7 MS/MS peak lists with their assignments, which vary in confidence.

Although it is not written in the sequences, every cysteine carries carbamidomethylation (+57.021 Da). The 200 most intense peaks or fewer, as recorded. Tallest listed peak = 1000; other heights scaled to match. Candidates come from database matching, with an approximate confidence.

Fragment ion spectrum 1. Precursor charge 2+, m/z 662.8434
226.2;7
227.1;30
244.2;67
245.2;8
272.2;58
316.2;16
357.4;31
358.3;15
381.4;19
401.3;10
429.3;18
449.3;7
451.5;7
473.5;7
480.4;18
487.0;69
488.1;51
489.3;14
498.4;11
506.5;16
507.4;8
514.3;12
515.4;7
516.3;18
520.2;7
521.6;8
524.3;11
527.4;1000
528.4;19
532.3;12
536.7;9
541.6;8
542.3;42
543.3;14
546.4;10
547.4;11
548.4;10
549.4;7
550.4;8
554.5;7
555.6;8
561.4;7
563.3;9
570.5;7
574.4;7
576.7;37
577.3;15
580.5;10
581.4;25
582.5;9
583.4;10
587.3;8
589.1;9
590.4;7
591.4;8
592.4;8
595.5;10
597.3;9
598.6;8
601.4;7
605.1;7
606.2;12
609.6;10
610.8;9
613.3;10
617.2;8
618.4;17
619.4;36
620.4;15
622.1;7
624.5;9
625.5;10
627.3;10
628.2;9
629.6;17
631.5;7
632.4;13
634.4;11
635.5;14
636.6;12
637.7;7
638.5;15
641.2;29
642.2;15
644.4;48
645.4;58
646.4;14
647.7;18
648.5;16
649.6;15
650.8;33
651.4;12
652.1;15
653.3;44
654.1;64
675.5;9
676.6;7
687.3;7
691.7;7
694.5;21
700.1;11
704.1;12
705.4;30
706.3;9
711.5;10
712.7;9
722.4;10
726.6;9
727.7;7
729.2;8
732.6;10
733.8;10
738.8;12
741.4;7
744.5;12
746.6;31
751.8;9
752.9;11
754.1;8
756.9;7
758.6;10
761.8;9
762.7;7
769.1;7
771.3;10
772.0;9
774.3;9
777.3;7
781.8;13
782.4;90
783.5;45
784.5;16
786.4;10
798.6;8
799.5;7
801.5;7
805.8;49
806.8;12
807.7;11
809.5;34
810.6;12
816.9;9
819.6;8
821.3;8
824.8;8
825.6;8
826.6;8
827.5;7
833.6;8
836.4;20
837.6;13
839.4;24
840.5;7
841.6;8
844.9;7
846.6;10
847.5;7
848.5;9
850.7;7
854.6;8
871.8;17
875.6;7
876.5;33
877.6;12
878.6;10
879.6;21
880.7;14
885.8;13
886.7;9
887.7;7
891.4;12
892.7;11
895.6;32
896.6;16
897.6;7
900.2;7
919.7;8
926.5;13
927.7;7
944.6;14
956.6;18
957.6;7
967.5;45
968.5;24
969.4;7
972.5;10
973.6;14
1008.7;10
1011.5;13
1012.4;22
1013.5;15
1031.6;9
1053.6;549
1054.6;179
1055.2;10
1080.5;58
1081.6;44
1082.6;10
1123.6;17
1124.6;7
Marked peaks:
y9 2+ 527.4
y9 1053.6
y9 isotope 1054.6
a3 244.2
parent-H2O 2+ 654.1
b3 272.2
y7 809.5
y5 581.4
y6 694.5
y7 isotope 810.6
y5 isotope 582.5
Best hit: N(+0.98)GVPFDLTVSFK - fairly high
Measured neutral mass: 1323.672 Da

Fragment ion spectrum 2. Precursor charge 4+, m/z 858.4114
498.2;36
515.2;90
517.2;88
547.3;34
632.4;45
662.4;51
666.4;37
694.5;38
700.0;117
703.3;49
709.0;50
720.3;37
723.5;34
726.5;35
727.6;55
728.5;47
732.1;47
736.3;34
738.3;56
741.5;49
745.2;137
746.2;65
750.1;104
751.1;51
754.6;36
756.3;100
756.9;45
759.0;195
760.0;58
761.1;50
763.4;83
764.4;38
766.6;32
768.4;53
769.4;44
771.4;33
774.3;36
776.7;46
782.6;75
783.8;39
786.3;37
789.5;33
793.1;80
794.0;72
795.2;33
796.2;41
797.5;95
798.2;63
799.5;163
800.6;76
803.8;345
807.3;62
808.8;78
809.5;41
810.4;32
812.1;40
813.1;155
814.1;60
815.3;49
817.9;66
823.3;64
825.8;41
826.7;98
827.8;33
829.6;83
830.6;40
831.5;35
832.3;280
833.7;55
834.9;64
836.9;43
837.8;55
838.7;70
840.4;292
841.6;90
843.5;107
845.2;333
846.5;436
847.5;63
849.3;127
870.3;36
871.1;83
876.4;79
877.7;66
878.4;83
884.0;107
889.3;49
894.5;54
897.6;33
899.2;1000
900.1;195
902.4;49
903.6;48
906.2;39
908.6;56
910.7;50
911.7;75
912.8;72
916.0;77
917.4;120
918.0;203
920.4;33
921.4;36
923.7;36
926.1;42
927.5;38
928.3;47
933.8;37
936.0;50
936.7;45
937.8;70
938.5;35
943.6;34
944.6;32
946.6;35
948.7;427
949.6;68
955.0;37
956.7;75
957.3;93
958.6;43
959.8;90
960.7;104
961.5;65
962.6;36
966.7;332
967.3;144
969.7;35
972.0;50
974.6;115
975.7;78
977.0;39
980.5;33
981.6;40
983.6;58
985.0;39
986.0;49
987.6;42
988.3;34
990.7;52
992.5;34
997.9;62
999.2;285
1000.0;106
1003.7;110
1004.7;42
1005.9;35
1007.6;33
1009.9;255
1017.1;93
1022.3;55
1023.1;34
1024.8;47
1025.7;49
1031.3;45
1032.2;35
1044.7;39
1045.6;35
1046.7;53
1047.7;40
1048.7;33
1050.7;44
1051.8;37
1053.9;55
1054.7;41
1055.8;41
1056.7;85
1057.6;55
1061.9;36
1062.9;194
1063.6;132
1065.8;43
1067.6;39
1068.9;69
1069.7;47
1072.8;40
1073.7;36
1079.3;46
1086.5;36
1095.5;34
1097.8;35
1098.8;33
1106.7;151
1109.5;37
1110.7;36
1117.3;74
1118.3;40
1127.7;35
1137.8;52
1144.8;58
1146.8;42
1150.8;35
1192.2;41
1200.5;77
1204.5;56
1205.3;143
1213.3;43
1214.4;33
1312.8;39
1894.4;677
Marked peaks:
y16 2+ 899.2
b15 2+ 846.5
y17 2+ 948.7
y22 3+ 803.8
y18 2+ 999.2
y27 3+ 1009.9
y25 3+ 918.0
y14 2+ 813.1
y22 2+ 1205.3
y19 2+ 1063.6
y12 2+ 700.0
b17 2+ 960.7
y13 2+ 756.3
b18 2+ 1017.1
b4-H2O 515.2
y5 517.2
Best hit: ENCEFTLKPVSQ(+0.98)TVGDLLNYMTKEDGGIDR - medium; or ENCEFTLKPVSQTVGDLLNYMTKEDGGIDR isolated at M+1 - very low
Measured neutral mass: 3429.616 Da

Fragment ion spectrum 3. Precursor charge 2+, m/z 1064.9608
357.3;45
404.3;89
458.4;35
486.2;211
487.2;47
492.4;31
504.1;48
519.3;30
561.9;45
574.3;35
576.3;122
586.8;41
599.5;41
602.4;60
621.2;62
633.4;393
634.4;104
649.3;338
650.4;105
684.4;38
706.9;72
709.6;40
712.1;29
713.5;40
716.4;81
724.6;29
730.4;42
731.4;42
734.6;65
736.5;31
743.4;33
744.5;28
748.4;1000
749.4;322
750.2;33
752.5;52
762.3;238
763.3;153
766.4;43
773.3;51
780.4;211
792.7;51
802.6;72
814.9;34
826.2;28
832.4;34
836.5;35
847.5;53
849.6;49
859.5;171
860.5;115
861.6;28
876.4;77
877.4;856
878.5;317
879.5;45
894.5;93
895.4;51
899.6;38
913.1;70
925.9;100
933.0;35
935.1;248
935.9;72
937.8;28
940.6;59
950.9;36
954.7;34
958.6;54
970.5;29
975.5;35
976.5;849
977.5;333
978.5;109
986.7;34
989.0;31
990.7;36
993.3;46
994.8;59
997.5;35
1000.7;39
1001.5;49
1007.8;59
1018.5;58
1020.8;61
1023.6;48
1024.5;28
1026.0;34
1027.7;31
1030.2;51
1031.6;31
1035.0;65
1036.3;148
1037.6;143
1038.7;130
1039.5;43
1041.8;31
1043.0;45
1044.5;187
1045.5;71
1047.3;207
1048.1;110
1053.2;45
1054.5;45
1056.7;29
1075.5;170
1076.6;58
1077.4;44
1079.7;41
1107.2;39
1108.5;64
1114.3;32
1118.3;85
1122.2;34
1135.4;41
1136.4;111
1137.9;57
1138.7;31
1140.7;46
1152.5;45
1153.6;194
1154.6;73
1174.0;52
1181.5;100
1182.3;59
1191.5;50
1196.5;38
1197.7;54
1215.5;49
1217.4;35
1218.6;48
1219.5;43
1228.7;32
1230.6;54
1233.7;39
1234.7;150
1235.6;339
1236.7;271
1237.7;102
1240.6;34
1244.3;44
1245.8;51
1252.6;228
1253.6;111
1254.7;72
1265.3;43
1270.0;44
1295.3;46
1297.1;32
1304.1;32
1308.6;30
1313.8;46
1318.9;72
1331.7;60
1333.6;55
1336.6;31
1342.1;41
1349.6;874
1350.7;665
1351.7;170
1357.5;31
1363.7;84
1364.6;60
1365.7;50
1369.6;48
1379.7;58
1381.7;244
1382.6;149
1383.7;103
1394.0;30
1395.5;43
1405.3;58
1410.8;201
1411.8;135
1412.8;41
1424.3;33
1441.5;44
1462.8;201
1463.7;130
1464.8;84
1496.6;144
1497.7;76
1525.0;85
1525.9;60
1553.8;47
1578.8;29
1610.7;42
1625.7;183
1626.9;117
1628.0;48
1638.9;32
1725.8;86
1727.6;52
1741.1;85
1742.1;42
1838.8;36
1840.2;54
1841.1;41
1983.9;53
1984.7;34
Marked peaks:
y8 748.4
y13 1349.6
y9 877.4
y10 976.5
y13 isotope 1350.7
y7 633.4
y12 1235.6
b6-H2O 649.3
y10 isotope 977.5
y8 isotope 749.4
y9 isotope 878.5
y12 isotope 1236.7
y18 2+ 935.1
b12 1381.7
b7-H2O 762.3
b11 1252.6
b5-H2O 486.2
b7 780.4
y14 1462.8
b10 1153.6
y15 1625.7
y9-H2O 859.5
y11 1075.5
b7-H2O isotope 763.3
b12 isotope 1382.6
b9-H2O 1036.3
b13 1496.6
y14 isotope 1463.7
y6 576.3
y15 isotope 1626.9
y9-H2O isotope 860.5
b10-NH3 1136.4
b11 isotope 1253.6
b6-H2O isotope 650.4
y7 isotope 634.4
y18-H2O 2+ 925.9
b8 894.5
y4 404.3
b16 1725.8
b12-H2O 1363.7
b8-H2O 876.4
b13 isotope 1497.7
b10 isotope 1154.6
y11 isotope 1076.6
y10-H2O 958.6
b8 isotope 895.4
y12-NH3 1218.6
b5-H2O isotope 487.2
y12-NH3 isotope 1219.5
y8-NH3 731.4
b15 1610.7
y8-H2O 730.4
b17 1838.8
y5 519.3
Best hit: EMGADYINCVVEN(+0.98)GGDLGSK - high
Measured neutral mass: 2127.907 Da

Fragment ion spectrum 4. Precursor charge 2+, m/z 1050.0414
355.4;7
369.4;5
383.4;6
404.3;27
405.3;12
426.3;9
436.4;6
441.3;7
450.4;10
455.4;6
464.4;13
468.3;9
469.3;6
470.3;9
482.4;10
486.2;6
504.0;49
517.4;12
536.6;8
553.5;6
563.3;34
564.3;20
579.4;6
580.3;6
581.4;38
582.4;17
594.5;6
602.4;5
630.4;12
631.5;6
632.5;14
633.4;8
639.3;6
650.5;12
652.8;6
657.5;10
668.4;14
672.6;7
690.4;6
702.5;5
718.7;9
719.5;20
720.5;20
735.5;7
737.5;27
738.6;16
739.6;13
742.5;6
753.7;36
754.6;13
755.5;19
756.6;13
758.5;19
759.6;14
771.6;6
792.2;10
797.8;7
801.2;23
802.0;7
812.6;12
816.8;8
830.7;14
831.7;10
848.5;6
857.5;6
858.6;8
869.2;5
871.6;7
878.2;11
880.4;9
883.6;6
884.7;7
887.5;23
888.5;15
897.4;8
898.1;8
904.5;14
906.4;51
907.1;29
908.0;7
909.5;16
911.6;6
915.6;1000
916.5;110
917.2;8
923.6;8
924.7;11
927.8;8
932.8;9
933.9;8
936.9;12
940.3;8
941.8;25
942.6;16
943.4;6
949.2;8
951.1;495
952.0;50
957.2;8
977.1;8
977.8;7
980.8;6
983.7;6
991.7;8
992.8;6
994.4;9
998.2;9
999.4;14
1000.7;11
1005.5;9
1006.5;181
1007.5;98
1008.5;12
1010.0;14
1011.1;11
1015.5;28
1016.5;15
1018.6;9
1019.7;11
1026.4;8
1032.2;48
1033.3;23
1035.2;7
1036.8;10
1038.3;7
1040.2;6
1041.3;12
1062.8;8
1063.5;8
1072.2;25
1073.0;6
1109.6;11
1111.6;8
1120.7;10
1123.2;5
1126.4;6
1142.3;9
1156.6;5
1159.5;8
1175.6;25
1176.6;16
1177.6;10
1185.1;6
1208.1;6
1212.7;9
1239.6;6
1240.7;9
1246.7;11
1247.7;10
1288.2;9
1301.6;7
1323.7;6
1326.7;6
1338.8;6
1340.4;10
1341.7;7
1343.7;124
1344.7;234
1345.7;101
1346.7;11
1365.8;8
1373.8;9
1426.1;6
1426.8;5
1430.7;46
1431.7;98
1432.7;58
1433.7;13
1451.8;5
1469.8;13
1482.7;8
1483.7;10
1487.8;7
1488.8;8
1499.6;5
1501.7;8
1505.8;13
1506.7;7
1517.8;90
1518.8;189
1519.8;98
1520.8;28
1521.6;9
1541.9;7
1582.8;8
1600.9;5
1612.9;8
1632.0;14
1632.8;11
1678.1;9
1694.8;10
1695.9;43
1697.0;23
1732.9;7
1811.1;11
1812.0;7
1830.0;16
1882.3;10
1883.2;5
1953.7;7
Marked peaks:
y17 2+ 915.6
y18 2+ 951.1
y12 1344.7
y14 1518.8
y12 isotope 1345.7
y13 1431.7
y14 isotope 1519.8
y13 isotope 1432.7
b16 1695.9
b6 581.4
b6-H2O 563.3
y4 404.3
b8-H2O 737.5
b16 isotope 1697.0
y8 887.5
b6 isotope 582.4
b8-H2O isotope 738.6
y8 isotope 888.5
Best hit: VVAPTISSPACQ(+0.98)EQLIDAAK - low; or VVAPTISSPACQEQ(+0.98)LIDAAK - low
Too few site-determining ions to place the modification firmly.
Measured neutral mass: 2098.068 Da

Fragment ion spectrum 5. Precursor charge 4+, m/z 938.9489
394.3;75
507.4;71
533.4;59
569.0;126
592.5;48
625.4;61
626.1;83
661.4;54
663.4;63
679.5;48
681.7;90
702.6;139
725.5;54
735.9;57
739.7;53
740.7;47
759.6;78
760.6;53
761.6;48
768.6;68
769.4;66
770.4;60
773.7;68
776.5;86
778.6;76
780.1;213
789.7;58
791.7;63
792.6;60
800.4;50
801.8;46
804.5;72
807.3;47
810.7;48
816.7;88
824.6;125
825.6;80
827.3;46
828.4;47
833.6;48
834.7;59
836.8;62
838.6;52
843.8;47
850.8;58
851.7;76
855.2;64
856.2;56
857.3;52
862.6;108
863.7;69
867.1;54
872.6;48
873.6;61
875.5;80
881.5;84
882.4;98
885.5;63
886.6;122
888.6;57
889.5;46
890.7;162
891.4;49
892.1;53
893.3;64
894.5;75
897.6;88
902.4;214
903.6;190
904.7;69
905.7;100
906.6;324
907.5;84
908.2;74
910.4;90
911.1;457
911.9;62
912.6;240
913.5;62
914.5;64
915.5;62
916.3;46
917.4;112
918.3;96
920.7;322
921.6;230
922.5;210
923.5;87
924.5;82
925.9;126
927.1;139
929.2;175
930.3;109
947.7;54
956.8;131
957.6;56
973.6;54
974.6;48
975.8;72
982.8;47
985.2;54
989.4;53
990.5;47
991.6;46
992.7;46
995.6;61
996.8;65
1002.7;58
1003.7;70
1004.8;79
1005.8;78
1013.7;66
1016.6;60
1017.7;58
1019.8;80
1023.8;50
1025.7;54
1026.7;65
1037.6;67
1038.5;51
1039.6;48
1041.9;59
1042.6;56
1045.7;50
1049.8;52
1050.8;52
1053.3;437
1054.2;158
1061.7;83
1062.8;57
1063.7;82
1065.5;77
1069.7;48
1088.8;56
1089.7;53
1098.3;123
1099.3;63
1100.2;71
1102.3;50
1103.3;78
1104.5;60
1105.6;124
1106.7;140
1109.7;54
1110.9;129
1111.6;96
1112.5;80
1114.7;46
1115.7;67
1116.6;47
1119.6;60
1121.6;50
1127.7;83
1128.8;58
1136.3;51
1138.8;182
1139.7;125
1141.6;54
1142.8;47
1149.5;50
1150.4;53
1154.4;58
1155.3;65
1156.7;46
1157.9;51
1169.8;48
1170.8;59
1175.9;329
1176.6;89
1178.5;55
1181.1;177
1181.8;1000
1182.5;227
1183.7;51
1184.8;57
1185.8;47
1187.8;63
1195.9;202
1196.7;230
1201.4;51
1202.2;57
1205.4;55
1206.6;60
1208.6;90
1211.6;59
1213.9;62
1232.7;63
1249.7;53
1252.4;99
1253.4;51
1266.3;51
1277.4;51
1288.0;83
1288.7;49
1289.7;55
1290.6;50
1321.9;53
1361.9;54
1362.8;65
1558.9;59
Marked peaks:
y32 3+ 1181.8
y18 2+ 1053.3
y20 2+ 1138.8
y15 2+ 890.7
y18 3+ 702.6
y6 776.5
y9 1061.7
y23 2+ 1288.0
y7 875.5
b13 1362.8
y5 663.4
y9 isotope 1062.8
b11 1178.5
Best hit: LPPDGVVSHEFALN(+0.98)GNPNNPYCQGIEGVLESYHK - very low; or LPPDGVVSHEFALNGNPN(+0.98)NPYCQGIEGVLESYHK - very low; or LPPDGVVSHEFALNGNPNN(+0.98)PYCQGIEGVLESYHK - very low; or LPPDGVVSHEFALNGNPNNPYCQ(+0.98)GIEGVLESYHK - very low
Too few site-determining ions to place the modification firmly.
Measured neutral mass: 3751.766 Da

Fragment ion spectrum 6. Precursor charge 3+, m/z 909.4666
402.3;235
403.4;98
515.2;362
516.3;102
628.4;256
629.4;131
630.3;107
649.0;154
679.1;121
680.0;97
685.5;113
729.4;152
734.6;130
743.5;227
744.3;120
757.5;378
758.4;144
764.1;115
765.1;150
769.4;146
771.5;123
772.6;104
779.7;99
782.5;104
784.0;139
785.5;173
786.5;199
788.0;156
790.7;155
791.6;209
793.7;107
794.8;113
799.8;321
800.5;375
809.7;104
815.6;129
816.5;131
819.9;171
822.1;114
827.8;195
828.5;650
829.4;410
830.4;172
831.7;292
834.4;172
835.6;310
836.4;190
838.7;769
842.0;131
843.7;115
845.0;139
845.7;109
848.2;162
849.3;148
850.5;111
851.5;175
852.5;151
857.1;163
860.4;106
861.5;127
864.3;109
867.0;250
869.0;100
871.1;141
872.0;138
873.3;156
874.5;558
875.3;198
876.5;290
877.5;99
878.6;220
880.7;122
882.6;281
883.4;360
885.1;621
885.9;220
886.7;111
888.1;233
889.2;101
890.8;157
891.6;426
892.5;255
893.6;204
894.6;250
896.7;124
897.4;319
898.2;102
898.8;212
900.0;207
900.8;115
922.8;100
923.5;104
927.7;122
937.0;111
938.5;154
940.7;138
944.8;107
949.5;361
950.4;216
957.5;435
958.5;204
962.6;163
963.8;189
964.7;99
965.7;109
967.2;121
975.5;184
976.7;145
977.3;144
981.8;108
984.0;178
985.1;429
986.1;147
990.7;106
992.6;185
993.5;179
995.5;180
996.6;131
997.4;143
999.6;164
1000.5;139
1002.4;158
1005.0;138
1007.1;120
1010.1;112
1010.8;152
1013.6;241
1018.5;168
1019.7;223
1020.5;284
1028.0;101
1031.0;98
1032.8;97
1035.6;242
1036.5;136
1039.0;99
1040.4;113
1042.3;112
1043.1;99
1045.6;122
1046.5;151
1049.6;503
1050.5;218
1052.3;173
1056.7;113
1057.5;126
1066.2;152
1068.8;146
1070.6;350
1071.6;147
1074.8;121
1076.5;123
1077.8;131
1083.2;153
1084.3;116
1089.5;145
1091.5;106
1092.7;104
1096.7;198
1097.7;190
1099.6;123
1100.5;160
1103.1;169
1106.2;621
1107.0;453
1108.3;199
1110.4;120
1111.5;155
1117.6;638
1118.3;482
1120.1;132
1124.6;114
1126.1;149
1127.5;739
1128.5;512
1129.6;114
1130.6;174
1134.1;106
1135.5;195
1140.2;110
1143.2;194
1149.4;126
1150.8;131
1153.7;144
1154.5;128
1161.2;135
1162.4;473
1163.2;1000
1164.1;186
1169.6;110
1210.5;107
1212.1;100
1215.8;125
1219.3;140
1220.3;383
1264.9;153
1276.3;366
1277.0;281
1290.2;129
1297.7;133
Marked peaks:
y10 1127.5
y7 828.5
b21 2+ 1106.2
b17 2+ 885.1
y10 isotope 1128.5
b20 2+ 1049.6
y8 957.5
b19 2+ 985.1
y7 isotope 829.4
y6 757.5
b24 2+ 1276.3
y4 515.2
b18 2+ 949.5
y9 1070.6
b15 2+ 799.8
y5 628.4
y3 402.3
y8 isotope 958.5
y9 isotope 1071.6
y6 isotope 758.4
y12 1297.7
y5 isotope 629.4
y4 isotope 516.3
Best hit: YVGHCLEAANELAGIGIEAEIINLR isolated at M+1 - medium; or YVGHCLEAAN(+0.98)ELAGIGIEAEIINLR - very low
Deamidation and a 13C precursor both add about 1 Da.
Measured neutral mass: 2725.378 Da (M+1 peak)

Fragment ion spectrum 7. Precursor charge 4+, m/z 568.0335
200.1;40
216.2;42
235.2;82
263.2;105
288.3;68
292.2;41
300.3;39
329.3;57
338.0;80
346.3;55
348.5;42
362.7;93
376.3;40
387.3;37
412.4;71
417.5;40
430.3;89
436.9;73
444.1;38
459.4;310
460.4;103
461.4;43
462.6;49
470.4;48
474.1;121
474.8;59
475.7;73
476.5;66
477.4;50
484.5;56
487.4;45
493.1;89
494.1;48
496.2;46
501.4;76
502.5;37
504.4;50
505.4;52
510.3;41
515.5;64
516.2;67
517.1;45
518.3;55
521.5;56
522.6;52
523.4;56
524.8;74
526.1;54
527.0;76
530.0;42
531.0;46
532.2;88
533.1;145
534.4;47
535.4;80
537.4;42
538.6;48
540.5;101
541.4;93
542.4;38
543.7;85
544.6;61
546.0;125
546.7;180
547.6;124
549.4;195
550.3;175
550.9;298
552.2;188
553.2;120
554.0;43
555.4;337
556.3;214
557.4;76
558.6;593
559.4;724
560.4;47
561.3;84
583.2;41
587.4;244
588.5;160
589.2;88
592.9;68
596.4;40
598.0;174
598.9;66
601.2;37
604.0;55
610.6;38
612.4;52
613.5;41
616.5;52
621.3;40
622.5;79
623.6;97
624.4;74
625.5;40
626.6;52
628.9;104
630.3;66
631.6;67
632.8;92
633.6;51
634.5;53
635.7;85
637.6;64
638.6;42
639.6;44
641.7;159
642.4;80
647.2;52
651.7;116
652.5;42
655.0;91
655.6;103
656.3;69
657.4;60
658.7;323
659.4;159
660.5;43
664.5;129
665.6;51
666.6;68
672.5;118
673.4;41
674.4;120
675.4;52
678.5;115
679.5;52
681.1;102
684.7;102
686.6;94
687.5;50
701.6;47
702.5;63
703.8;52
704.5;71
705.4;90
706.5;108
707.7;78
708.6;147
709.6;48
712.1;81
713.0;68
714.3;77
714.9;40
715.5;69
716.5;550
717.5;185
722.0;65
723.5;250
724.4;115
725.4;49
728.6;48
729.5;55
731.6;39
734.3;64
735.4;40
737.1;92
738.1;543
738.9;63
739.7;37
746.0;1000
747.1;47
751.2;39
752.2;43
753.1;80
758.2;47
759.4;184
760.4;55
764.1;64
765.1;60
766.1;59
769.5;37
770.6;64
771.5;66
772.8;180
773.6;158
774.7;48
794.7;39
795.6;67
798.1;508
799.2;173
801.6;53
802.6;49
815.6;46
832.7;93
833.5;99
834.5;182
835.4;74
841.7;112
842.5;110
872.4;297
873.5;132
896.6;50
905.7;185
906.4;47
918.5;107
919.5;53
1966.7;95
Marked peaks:
y15 3+ 558.6
b13 2+ 716.5
b14 2+ 798.1
b12 2+ 658.7
y4 459.4
y13 2+ 723.5
y5 587.4
b16 2+ 905.7
y14 2+ 772.8
y6 674.4
b15 2+ 841.7
y4 isotope 460.4
b18 3+ 684.7
b6 2+ 362.7
b15-H2O 2+ 832.7
y11 2+ 630.3
y3 346.3
y6 isotope 675.4
b5 596.4
Best hit: VHMDIQVGEHAVDYSQIQAK isolated at M+1 - high
Measured neutral mass: 2268.105 Da (M+1 peak)

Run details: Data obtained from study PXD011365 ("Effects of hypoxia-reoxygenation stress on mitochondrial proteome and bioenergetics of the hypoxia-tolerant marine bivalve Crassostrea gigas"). Organism(s): Magallana gigas. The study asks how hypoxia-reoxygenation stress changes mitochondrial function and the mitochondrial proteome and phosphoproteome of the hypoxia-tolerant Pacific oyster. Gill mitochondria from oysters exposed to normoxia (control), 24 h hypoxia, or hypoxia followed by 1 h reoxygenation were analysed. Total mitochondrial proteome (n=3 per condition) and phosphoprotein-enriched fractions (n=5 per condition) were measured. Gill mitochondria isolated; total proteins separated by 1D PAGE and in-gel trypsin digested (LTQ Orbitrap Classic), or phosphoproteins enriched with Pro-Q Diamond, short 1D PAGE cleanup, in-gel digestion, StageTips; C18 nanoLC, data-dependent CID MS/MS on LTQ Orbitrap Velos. enzyme=trypsin. Expect fragment mass errors of up to 0.5 m/z.